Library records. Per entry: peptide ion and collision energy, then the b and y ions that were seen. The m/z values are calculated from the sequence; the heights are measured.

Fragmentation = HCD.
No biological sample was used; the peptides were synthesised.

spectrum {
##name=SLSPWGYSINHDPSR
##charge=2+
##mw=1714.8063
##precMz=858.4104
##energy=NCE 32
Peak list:
175.119;10.0 y1
201.123;20.0 b2
288.155;7.0 b3
359.204;100.0 y3
463.228;2.0 y8 2+
474.231;9.0 y4
544.760;2.0 y9 2+
573.270;16.0 y10 2+
611.290;9.0 y5
666.310;19.0 y11 2+
714.836;61.0 y12 2+
725.333;18.0 y6
758.352;27.0 y13 2+
791.372;2.0 b7
838.417;9.0 y7
925.449;35.0 y8
1088.512;18.0 y9
1145.533;56.0 y10
1331.613;20.0 y11
1357.617;5.0 b12
1428.666;24.0 y12
1515.698;5.0 y13
}

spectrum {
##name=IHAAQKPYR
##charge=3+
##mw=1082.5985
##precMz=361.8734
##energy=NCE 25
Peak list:
175.119;16.0 y1
218.121;27.0 y3 2+
251.150;27.0 b2
322.187;15.0 b3
338.182;10.0 y2
346.198;4.0 y5 2+
381.716;9.0 y6 2+
393.224;14.0 b4
417.235;67.0 y7 2+
435.235;100.0 y3
485.764;57.0 y8 2+
521.283;5.0 b5
563.330;15.0 y4
762.426;5.0 y6
}

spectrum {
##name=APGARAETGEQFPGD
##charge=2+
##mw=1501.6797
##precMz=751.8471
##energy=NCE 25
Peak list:
288.119;100.0 y3
435.187;12.0 y4
534.757;15.0 b11 2+
563.246;2.0 y5
608.291;12.0 b12 2+
653.337;2.0 b7
656.818;3.0 b13 2+
685.328;3.0 b14 2+
716.329;1.0 y14 2+
754.384;1.0 b8
940.448;4.0 b10
1068.507;11.0 b11
1215.575;49.0 b12
}

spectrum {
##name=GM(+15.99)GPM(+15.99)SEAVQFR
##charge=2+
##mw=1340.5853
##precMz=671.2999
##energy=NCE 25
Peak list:
175.119;9.0 y1
205.064;14.0 b2
262.086;5.0 b3
322.187;18.0 y2
359.138;1.0 b4
450.246;34.0 y3
492.234;2.0 y8 2+
506.174;5.0 b5
540.761;37.0 y9 2+
549.314;13.0 y4
569.271;100.0 y10 2+
593.206;2.0 b6
620.352;25.0 y5
642.789;7.0 y11 2+
722.248;4.0 b7
749.394;12.0 y6
793.286;4.0 b8
836.426;28.0 y7
892.354;9.0 b9
983.461;5.0 y8
1020.412;6.0 b10
1080.514;8.0 y9
1137.536;29.0 y10
1167.481;3.0 b11
}

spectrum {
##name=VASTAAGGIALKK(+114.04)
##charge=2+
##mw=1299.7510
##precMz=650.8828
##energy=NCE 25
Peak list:
171.113;21.0 b2
258.145;10.0 b3
261.156;25.0 y1
359.193;5.0 b4
389.251;30.0 y2
430.230;26.0 b5
471.790;4.0 y9 2+
501.267;14.0 b6
502.335;18.0 y3
522.314;6.0 y10 2+
558.288;7.0 b7
565.830;41.0 y11 2+
573.372;36.0 y4
601.349;14.0 y12 2+
615.310;4.0 b8
686.456;15.0 y5
728.394;9.0 b9
743.477;34.0 y6
799.431;9.0 b10
800.499;100.0 y7
871.536;94.0 y8
912.515;9.0 b11
942.573;41.0 y9
1040.610;4.0 b12
1043.621;16.0 y10
1130.653;26.0 y11
1201.690;3.0 y12
}

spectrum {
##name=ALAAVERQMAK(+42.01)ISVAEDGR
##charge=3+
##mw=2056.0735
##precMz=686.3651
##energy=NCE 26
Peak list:
175.119;2.0 y1
185.128;31.0 b2
232.140;20.0 y2
256.166;22.0 b3
327.203;11.0 b4
347.167;6.0 y3
420.240;2.0 b8 2+
426.271;6.0 b5
476.210;15.0 y4
485.761;2.0 b9 2+
508.772;2.0 y9 2+
521.279;5.0 b10 2+
544.291;2.0 y10 2+
547.247;57.0 y5
555.314;2.0 b6
606.332;54.0 b11 2+
646.315;37.0 y6
662.874;4.0 b12 2+
706.390;9.0 b13 2+
711.415;4.0 b7
733.348;100.0 y7
751.891;9.0 y13 2+
816.412;28.0 y14 2+
839.473;8.0 b8
846.432;35.0 y8
865.946;36.0 y15 2+
901.465;39.0 y16 2+
936.983;80.0 y17 2+
970.514;11.0 b9
1016.537;9.0 y9
1041.551;22.0 b10
1087.574;6.0 y10
1211.656;21.0 b11
1324.741;4.0 b12
}

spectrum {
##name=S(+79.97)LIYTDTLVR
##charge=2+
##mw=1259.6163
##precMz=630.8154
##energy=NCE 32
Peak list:
175.119;9.0 y1
274.187;1.0 y2
281.090;8.0 b2
387.271;2.0 y3
394.174;14.0 b3
488.319;12.0 y4
603.346;10.0 y5
704.394;32.0 y6
867.457;100.0 y7
980.541;14.0 y8
}

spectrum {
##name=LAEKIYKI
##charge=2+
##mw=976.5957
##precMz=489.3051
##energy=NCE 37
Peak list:
132.102;33.0 y1
185.128;61.0 b2
260.197;57.0 y2
314.171;18.0 b3
332.723;3.0 y5 2+
397.245;3.0 y6 2+
423.260;41.0 y3
423.758;2.0 b7 2+
432.763;16.0 y7 2+
442.266;100.0 b4
536.344;15.0 y4
555.350;40.0 b5
664.439;23.0 y5
718.413;12.0 b6
793.482;17.0 y6
846.508;5.0 b7
864.519;38.0 y7
}

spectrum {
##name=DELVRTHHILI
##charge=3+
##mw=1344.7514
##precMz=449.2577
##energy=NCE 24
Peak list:
132.102;48.0 y1
245.077;35.0 b2
245.186;18.0 y2
358.161;4.0 b3
358.270;2.0 y3
445.272;6.0 y7 2+
494.752;94.0 b8 2+
551.294;68.0 b9 2+
551.348;73.0 y9 2+
607.836;100.0 b10 2+
615.870;8.0 y10 2+
851.437;10.0 b7
988.496;3.0 b8
}

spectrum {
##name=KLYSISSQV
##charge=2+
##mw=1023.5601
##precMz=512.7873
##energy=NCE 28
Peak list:
118.086;60.0 y1
242.186;12.0 b2
246.145;24.0 y2
333.177;11.0 y3
346.703;19.0 b6 2+
405.250;33.0 b3
420.209;15.0 y4
492.282;23.0 b4
533.293;3.0 y5
605.366;100.0 b5
692.398;58.0 b6
779.430;44.0 b7
907.488;74.0 b8
}

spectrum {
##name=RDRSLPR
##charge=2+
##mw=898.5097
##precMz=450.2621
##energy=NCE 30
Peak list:
175.119;26.0 y1
272.135;49.0 b2
272.172;7.0 y2
314.698;8.0 y5 2+
363.206;25.0 b6 2+
372.212;100.0 y6 2+
472.288;20.0 y4
628.389;27.0 y5
725.405;17.0 b6
743.416;17.0 y6
}